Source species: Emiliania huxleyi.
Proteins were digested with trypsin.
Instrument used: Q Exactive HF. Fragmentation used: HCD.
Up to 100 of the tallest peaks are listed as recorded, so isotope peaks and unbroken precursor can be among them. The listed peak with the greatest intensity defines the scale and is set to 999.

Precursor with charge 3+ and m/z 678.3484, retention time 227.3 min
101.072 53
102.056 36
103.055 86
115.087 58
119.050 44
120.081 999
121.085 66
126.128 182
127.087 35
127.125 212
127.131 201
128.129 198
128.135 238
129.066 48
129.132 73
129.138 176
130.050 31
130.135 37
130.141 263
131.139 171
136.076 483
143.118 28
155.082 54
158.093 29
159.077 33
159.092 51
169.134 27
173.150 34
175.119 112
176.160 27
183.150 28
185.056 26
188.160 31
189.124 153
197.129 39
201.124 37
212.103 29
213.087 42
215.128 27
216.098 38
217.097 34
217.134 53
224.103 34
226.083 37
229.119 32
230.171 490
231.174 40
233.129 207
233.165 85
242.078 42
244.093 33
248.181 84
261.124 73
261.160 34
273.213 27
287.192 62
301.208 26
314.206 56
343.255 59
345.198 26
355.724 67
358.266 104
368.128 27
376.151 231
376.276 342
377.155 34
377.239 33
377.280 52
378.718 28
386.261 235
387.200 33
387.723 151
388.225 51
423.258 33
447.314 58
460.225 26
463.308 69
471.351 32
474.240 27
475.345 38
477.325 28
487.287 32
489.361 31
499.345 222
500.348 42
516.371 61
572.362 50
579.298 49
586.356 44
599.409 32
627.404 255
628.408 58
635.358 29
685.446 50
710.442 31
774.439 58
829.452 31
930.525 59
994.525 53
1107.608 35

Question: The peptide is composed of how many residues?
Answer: A total of 17 residues.

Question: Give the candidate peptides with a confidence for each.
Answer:
- [+229.1629]-GVLQM[+15.9949]YGLPYDSGAFLG, probability 99%

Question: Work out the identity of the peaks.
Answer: 101.07 = imm(Q), 120.08 = imm(F), 121.09 = imm(F) M+1, 126.13 = reporter ion, 127.13 = reporter ion, 127.13 = reporter ion, 128.13 = reporter ion, 128.14 = reporter ion, 129.13 = reporter ion, 129.14 = reporter ion, 130.14 = reporter ion, 130.14 = reporter ion, 131.14 = reporter ion, 136.08 = imm(Y), 189.12 = y2, 216.10 = int SGA, 230.17 = cleaved tag, 231.17 = cleaved tag M+1, 287.19 = b1, 358.27 = a2, 368.13 = int M[+15.9949]YG, 376.15 = int PYD, 377.16 = int PYD M+1, 386.26 = b2, 471.35 = a3, 499.35 = b3, 500.35 = b3 M+1, 599.41 = a4, 627.40 = b4, 628.41 = b4 M+1, 710.44 = b5-CH4SO, 774.44 = b5, 930.53 = b7-CH4SO, 994.53 = b7, 1107.61 = b8

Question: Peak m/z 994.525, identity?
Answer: The ion observed at m/z 994.525 is b7. It represents the first 7 residues (GVLQMYG), charge 1+.

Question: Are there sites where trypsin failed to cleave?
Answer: Missed sites: 0.

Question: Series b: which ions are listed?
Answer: b1, b2, b3, b4, b5, b7 and b8.